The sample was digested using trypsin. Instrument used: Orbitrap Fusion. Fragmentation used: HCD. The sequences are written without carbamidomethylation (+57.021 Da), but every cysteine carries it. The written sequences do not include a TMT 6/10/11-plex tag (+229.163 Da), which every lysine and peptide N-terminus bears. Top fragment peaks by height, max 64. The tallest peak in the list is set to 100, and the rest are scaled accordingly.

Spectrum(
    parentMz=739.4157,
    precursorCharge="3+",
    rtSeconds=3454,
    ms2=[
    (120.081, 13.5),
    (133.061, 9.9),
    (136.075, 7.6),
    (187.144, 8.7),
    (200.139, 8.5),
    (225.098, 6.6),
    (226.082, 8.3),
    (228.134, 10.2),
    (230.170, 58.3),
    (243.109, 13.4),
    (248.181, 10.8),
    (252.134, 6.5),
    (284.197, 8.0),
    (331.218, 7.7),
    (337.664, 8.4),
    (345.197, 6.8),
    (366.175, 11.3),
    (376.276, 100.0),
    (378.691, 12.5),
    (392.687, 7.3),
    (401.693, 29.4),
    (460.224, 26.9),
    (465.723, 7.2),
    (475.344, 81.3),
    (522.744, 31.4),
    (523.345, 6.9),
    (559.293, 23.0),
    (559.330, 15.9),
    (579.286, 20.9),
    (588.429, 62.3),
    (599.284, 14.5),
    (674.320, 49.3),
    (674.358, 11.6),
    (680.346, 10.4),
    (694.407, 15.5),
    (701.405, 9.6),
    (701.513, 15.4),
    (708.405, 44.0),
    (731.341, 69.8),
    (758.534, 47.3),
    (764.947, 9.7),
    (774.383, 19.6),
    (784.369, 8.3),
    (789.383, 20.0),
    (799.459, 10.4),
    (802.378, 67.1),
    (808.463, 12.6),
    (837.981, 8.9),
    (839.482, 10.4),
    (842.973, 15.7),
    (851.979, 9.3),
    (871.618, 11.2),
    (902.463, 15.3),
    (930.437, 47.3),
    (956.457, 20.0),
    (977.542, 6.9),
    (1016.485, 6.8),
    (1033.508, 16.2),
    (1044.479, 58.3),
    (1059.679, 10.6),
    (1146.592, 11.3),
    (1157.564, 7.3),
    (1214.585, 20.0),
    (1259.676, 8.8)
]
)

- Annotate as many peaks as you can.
  y1	376.28
y2	475.34
y3	588.43
y4	701.51
y5	758.53
y6	871.62
y8	1059.68
b1	345.20
b2	460.22
b3	559.29
b4	674.32
b5	731.34
b6	802.38
b7	930.44
b8	1044.48
b9	1157.56
b10	1214.59
b6-H2O	784.37
a6	774.38
a8	1016.49
int(NI-CO)	200.14
int(NI)	228.13
int(QN)	243.11
int(LGI)	284.20
intact tag	230.17

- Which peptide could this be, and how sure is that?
  DDVDGAQNIGMLGILVK
Est. probability: 99%

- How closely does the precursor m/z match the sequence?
  Using the theoretical m/z of 739.4169, one obtains an error of -1.6 ppm.